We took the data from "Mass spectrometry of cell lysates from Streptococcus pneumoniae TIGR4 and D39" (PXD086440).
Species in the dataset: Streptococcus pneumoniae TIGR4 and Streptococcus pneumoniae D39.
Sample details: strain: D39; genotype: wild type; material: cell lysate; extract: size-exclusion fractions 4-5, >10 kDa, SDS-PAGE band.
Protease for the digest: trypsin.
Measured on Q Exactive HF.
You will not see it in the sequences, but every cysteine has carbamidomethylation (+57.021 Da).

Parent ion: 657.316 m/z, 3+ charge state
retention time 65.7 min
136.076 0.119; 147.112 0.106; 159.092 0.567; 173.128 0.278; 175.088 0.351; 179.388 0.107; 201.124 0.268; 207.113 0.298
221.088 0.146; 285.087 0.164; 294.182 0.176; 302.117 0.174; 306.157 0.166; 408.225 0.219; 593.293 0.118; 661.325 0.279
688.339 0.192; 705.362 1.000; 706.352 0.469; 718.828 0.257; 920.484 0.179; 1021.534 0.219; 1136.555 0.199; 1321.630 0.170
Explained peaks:
y1 +K 147.11
y2 +F 294.18
y3 +N 408.23
y6 +PAE 705.36
y8 +SK 920.48
y9 +T 1021.53
y10 +D 1136.56
y12 +GQ 1321.63
y12++ 661.33
y13++ +D 718.83
b2 +LS 201.12
y6-NH3 688.34
a2 173.13
W immonium 159.09
Suggested sequence: LSFWDGQDTSKPAENFK (confidence 99%)
Mods: none | Chemical formula: C89H128N22O29 | Explained intensity: 66% | Bonds covered: 10 of 16 | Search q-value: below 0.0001 | Measured neutral mass: 1968.926 Da